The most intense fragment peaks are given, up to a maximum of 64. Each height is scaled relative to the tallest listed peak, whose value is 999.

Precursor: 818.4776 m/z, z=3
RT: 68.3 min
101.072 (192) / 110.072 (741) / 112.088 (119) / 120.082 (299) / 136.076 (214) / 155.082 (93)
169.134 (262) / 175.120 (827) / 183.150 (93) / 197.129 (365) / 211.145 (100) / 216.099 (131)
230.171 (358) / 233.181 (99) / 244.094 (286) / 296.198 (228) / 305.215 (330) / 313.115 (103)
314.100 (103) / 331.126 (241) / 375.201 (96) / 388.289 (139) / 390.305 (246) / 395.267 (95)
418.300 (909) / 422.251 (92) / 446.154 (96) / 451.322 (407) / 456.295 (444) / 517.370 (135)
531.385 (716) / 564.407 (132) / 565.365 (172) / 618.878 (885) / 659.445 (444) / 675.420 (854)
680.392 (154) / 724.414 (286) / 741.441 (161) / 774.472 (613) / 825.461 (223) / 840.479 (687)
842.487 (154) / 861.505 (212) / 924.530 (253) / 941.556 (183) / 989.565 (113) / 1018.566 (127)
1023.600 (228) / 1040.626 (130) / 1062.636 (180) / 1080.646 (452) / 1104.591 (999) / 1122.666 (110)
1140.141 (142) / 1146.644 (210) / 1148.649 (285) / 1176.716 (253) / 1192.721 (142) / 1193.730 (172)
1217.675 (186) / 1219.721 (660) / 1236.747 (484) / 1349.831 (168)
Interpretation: [TMTpro]-LLQDSQDIPVVVTPLRAER [near certain]
Chemical formula: C102[13C]7H186N28[15N]2O33 | Calculated monoisotopic mass: 2452.3974 Da | Mass error: +5.5 ppm | Matched intensity: 72% | Bond coverage: 14 of 18 | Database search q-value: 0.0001 | Taxon: Mus musculus | Measured neutral mass: 2452.411 Da | Residues the ladder does not order: P9-V10, P14-R16, A17-E18
Annotated peaks: 101.072 -> immonium Q | 112.088 -> immonium R-NH3 | 169.134 -> internal PV-CO | 175.120 -> y1 | 183.150 -> internal IP-CO | 197.129 -> internal PV | 211.145 -> internal IP | 216.099 -> internal SQ | 244.094 -> internal QD | 296.198 -> internal PVV | 305.215 -> tag ion | 313.115 -> internal QDS-H2O | 331.126 -> internal QDS | 375.201 -> y3 | 390.305 -> a1 | 395.267 -> internal PVVV | 418.300 -> b1 | 446.154 -> internal DSQD | 531.385 -> b2 | 618.878 -> y11++ | 659.445 -> b3 | 675.420 -> y12++ | 724.414 -> y6-NH3 | 741.441 -> y6 | 774.472 -> b4 | 825.461 -> y7-NH3 | 840.479 -> y15++ | 842.487 -> y7 | 861.505 -> b5 | 924.530 -> y8-NH3 | 941.556 -> y8 | 989.565 -> b6 | 1018.566 -> y18++ | 1023.600 -> y9-NH3 | 1040.626 -> y9 | 1104.591 -> b7 | 1122.666 -> y10-NH3 | 1217.675 -> b8 | 1219.721 -> y11-NH3 | 1236.747 -> y11 | 1349.831 -> y12

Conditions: Origin (species): Mus musculus. Conditions of this sample: run type: fraction series; material: liver; fraction: 48. Proteins were proteolysed with trypsin. Run on Orbitrap Exploris 480, fragmented with HCD.